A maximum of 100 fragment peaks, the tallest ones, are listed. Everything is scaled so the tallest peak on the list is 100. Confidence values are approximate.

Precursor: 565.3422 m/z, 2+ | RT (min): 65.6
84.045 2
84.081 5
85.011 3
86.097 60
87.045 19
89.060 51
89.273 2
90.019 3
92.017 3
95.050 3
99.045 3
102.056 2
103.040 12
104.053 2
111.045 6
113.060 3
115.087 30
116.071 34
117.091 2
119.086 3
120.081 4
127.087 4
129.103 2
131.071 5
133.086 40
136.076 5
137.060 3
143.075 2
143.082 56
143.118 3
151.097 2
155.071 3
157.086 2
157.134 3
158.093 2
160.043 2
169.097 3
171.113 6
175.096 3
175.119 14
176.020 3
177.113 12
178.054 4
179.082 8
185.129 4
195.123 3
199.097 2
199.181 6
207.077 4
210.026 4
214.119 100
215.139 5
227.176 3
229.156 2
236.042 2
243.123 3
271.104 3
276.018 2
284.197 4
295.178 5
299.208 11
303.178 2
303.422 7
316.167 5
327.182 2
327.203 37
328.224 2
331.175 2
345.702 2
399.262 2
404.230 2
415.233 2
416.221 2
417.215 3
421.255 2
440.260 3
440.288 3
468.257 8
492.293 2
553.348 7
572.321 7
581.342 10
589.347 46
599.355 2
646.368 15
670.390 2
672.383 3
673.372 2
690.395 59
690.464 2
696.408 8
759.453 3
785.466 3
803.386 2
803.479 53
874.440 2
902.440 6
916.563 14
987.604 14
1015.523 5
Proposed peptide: [Carbamyl]-VALITPAFVR
Reliability: very likely, 90%
Competing matches: none close
Elemental formula: C53H88N14O13 | Theoretical neutral mass: 1128.6655 Da | Mass error: +3.8 ppm | Backbone bonds with an ion: 8 of 9 | Organism: Candidatus Nitrospira | Precursor neutral mass: 1128.670 Da | Order not fixed by the main ion series: F8-V9
Fragment assignments: {"86.097": "imm. L/I", "115.087": "a1", "120.081": "imm. F", "143.082": "b1", "157.134": "internal AL-CO", "158.093": "y1-NH3", "169.097": "internal PA", "175.119": "y1", "185.129": "internal AL", "199.181": "internal LI-CO", "214.119": "b2", "215.139": "internal IT", "227.176": "internal LI", "295.178": "y5++", "299.208": "a3", "316.167": "internal PAF", "327.203": "b3", "328.224": "internal LIT", "345.702": "y6++", "399.262": "internal ALIT", "404.230": "y3-NH3", "415.233": "internal PAFV", "417.215": "internal TPAF", "421.255": "y3", "440.288": "b4", "492.293": "y4", "572.321": "y5-NH3", "589.347": "y5", "672.383": "y6-H2O", "673.372": "y6-NH3", "690.395": "y6", "785.466": "y7-H2O", "803.479": "y7", "916.563": "y8", "987.604": "y9"}

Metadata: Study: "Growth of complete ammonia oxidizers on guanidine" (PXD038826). The sample derives from Candidatus Nitrospira inopinata. Peptides were generated by digestion with trypsin. The fragmentation method was HCD, and the measurements were made on Q Exactive HF.